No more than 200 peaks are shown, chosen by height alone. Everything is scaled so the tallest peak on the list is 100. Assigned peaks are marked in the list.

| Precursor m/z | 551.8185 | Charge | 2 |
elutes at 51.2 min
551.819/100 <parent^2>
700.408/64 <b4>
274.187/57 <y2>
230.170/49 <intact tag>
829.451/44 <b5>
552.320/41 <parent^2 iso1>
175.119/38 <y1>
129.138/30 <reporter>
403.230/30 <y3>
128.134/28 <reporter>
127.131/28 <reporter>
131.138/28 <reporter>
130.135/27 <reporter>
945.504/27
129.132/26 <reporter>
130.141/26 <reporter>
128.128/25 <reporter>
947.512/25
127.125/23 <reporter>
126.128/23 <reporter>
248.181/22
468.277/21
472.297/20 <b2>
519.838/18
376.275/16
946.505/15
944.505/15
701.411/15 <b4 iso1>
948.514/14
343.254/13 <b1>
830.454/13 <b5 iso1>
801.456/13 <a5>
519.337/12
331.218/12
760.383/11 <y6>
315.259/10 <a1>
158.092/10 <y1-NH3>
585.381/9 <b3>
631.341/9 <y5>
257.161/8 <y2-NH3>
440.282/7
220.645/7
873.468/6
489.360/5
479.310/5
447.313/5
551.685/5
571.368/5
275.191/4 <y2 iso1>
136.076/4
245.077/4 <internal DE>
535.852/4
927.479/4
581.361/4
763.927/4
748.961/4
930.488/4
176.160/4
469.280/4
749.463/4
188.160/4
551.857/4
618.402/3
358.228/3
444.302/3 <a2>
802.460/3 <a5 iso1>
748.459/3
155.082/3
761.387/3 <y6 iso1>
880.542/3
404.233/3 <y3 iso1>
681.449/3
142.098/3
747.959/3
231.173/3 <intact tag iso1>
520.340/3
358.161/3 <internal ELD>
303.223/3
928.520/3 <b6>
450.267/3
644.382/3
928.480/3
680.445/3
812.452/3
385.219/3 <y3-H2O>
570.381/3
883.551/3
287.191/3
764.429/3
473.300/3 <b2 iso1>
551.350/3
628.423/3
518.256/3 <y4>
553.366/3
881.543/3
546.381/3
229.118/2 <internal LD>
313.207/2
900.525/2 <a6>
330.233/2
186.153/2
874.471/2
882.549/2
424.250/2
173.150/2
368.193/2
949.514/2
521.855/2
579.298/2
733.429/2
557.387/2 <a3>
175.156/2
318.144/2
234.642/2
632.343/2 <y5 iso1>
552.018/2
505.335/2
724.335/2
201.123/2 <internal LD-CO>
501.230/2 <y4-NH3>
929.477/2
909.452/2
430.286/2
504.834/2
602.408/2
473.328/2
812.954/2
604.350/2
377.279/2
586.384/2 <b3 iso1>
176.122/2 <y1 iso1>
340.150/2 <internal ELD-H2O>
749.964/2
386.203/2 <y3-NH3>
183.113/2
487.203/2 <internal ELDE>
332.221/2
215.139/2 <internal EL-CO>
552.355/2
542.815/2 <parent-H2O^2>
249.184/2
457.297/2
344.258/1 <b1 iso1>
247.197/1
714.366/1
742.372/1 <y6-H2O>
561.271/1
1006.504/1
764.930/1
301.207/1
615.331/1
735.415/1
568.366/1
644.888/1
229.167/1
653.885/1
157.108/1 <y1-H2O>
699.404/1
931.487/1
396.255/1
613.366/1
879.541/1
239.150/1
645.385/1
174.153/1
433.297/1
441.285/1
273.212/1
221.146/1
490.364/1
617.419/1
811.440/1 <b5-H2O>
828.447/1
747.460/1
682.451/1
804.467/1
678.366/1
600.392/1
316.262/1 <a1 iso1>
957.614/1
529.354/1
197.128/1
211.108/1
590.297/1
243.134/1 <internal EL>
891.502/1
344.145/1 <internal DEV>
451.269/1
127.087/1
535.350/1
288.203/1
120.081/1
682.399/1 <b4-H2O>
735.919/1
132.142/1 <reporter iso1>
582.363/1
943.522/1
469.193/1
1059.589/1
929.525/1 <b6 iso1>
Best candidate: [TMT6plex]-IELDEVR
Confidence: confident
Mass error: -0.8 ppm | Intensity explained: 65% | Bonds covered: 6 of 6 | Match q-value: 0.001 | Species: Drosophila melanogaster | Neutral mass: 1101.622 Da | Stretches of unproven order: none

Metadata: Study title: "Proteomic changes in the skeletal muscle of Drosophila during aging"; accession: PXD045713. Sample: Drosophila melanogaster. Experimental condition: run type: fraction series; strain: w1118; material: thorax (skeletal muscle), male; mixed conditions: age 1 week and 8 weeks; fraction: 6. Enzyme used for proteolysis: trypsin. Instrument and fragmentation method: Orbitrap Fusion, HCD.